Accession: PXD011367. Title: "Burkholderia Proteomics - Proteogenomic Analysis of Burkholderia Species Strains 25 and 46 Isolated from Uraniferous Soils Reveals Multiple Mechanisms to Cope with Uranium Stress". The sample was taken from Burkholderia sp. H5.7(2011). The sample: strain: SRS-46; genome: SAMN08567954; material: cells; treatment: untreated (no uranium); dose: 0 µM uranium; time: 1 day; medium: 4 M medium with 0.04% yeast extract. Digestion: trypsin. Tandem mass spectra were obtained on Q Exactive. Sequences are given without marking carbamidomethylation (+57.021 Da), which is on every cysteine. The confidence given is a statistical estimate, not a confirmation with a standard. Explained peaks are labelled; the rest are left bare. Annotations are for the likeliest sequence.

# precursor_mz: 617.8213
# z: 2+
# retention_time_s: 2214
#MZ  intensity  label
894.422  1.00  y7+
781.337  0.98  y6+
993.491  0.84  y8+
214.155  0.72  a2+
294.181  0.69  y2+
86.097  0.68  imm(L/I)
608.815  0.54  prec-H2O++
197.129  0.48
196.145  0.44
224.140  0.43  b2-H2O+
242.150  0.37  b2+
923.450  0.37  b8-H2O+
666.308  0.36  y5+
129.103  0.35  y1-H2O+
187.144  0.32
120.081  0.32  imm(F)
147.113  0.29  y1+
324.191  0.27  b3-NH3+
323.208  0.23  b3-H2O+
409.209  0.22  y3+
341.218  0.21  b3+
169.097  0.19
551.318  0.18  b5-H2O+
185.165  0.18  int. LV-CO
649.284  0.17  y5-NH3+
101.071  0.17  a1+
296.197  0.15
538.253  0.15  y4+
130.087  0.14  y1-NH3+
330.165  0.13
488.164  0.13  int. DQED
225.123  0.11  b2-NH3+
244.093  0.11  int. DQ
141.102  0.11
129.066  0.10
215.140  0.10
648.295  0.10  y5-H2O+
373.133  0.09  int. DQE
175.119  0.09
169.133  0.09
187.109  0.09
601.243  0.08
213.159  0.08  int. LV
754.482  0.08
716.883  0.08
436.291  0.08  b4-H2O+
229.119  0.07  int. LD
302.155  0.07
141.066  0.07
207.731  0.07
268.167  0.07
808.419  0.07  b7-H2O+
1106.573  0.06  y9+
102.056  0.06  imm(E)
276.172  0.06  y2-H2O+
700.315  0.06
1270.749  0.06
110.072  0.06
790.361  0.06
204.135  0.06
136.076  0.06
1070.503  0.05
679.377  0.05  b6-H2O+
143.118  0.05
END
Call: QLVLDQEDFK (prob. 0.99)
PTMs: none; Formula: C55H87N13O19; Theoretical neutral mass: 1233.6241 Da; Precursor error: +3.2 ppm; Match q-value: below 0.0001; Neutral mass: 1233.628 Da